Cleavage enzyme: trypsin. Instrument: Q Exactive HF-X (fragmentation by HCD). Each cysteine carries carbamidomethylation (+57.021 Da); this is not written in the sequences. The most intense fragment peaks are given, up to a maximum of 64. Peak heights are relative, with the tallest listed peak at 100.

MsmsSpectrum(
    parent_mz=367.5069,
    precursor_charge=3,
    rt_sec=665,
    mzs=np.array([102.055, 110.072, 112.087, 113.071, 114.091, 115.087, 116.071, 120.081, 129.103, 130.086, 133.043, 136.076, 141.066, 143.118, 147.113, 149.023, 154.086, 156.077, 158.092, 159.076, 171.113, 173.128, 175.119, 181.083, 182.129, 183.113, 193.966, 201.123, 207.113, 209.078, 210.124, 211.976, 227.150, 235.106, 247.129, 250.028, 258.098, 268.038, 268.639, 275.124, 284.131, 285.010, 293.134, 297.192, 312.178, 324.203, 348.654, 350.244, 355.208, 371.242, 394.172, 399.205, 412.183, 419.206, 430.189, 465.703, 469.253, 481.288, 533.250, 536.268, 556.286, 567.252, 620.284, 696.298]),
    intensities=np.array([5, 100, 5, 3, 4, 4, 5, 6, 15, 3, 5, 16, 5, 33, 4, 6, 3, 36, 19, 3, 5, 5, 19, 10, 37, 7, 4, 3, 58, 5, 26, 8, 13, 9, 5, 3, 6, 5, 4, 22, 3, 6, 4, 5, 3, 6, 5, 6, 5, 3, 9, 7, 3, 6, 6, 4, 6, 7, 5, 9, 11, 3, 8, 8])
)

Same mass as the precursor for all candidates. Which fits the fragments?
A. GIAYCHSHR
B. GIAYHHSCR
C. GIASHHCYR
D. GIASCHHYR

It is A, GIAYCHSHR.

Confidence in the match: 99%
Assignments: 175.119: y1; 312.178: y2; 399.205: y3; 536.268: y4; 268.639: y4(2+); 696.298: y5; 348.654: y5(2+); 430.189: y6(2+); 465.703: y7(2+); 171.113: b2; 158.092: y1-NH3; 143.118: a2; 110.072: immonium H; 112.087: immonium R-NH3; 133.043: immonium C(cam); 136.076: immonium Y